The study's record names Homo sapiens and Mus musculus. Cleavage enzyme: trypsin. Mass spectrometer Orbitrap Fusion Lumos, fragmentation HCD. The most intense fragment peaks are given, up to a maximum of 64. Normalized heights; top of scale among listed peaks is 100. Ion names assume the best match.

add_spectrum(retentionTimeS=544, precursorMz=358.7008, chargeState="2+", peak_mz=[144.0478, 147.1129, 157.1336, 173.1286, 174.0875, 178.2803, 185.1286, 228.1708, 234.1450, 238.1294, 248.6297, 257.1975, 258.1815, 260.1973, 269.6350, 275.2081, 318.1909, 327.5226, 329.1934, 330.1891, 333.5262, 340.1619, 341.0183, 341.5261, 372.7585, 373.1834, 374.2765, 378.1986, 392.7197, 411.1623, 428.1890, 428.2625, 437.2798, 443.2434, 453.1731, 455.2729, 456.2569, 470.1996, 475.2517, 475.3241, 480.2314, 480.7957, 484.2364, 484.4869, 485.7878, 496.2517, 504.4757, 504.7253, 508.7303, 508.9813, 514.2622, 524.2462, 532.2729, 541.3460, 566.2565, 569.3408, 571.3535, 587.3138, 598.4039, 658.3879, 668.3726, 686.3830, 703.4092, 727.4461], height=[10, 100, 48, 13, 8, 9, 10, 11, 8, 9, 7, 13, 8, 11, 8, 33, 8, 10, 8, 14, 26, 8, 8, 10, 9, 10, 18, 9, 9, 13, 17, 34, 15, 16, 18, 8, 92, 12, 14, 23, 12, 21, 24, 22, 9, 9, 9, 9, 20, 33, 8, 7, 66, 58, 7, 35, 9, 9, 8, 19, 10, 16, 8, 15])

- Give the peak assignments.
  y1 147.1129, y2 234.1450, y4 378.1986, y5 475.2517, y5++ 238.1294, y6 532.2729, b2 185.1286, y6-H2O 514.2622, a2 157.1336

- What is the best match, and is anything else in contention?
  ALGPGSSK (confidence 98%)

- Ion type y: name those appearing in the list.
  y1, y2, y4, y5 and y6.

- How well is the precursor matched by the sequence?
  The mass error is +0.8 ppm, as the calculated m/z is 358.7005.

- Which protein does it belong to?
  Synergin gamma (SYNRG, Q9UMZ2, Homo sapiens), residues 229 to 236.

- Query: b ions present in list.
  b2.